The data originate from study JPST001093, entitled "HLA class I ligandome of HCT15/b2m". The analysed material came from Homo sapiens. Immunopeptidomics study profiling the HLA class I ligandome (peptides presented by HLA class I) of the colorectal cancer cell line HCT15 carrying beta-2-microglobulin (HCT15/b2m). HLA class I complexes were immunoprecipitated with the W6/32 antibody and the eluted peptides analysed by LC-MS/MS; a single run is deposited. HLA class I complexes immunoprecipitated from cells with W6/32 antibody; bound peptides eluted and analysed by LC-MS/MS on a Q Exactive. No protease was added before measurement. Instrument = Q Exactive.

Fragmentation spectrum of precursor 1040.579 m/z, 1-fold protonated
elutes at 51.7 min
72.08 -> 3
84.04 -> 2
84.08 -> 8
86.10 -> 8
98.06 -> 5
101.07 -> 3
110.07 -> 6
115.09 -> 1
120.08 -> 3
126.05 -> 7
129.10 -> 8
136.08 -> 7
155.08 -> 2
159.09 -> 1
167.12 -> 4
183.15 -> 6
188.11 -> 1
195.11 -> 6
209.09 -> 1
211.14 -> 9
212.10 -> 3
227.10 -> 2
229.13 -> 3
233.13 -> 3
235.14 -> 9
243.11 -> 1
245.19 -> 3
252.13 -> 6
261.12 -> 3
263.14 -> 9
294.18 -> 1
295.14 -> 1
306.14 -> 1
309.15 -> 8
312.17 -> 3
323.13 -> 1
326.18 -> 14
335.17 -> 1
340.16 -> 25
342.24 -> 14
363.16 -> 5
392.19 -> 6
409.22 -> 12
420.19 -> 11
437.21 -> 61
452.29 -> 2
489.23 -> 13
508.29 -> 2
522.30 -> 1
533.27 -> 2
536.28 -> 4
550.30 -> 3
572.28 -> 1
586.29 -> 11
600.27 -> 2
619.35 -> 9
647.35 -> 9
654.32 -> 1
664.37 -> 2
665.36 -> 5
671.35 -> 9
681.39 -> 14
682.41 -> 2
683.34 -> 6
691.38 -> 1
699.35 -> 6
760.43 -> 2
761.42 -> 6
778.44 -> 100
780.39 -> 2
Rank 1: VYPPGGQPLL
Reliability: probable, 90%
Other candidates: -
Modified residues: none | Monoisotopic mass: 1039.5702 Da | Matched intensity: 59% | Bond coverage: 4 of 9 | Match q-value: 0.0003
Fragment matches: 245.19 y2, 342.24 y3, 681.39 y7, 778.44 y8, 263.14 b2, 699.35 b7, 452.29 y4-H2O, 664.37 y7-NH3, 761.42 y8-NH3, 235.14 a2, 671.35 a7, 212.10 int PGG, 243.11 int GGQ, 252.13 int PPG, 309.15 int PPGG, 340.16 int PGGQ, 437.21 int PPGGQ, 550.30 int PGGQPL, 72.08 immonium V, 84.04 immonium Q-NH3, 86.10 immonium L/I, 101.07 immonium Q, 136.08 immonium Y